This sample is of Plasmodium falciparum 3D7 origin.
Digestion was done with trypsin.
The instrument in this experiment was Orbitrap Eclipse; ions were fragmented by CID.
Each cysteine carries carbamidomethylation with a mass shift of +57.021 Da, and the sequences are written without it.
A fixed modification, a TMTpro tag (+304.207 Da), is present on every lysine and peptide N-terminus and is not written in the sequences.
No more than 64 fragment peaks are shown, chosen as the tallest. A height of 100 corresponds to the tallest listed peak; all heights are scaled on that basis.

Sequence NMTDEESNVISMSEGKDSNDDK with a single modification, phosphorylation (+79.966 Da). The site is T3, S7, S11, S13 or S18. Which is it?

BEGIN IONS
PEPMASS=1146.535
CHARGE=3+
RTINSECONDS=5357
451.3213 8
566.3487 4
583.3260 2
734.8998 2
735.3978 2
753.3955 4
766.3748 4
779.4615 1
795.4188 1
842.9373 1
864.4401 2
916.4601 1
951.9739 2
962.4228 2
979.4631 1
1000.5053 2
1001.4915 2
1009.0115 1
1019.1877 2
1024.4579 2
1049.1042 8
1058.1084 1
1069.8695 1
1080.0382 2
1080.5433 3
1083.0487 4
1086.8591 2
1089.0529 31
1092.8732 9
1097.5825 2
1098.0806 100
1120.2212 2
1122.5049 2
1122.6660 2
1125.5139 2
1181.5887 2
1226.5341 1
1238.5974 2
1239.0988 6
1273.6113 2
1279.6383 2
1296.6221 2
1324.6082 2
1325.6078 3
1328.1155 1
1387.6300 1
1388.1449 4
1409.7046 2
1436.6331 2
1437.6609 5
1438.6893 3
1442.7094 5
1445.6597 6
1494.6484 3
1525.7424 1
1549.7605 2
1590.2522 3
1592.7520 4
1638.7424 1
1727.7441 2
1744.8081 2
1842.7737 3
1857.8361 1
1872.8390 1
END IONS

Site assignment: S18 (NMTDEESNVISMSEGKDS[+79.9663]NDDK). The modification must be on S18, not on S13, to fit y5 at 962.4228 and b17(2+) at 1238.5974. S18 accounts for y5 at 962.4228 and b17(2+) at 1238.5974, which S11 cannot do. The modification must be on S18, not on S7, to fit y5 at 962.4228, b17(2+) at 1238.5974 and b9 at 1324.6082.

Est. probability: 99%
What each peak is: 451.3213 is y1, 566.3487 is y2, 734.8998 is y8-H3PO4(2+), 735.3978 is y8-H3PO4(2+) isotope, 766.3748 is b4, 795.4188 is y4, 842.9373 is y10-H3PO4(2+), 864.4401 is y5-H3PO4, 951.9739 is y12-H3PO4(2+), 962.4228 is y5, 979.4631 is y6-H3PO4, 1024.4579 is b6, 1238.5974 is b17(2+), 1324.6082 is b9, 1325.6078 is b9 isotope, 1328.1155 is y18-NH3(2+), 1436.6331 is b20(2+), 1638.7424 is b12-NH3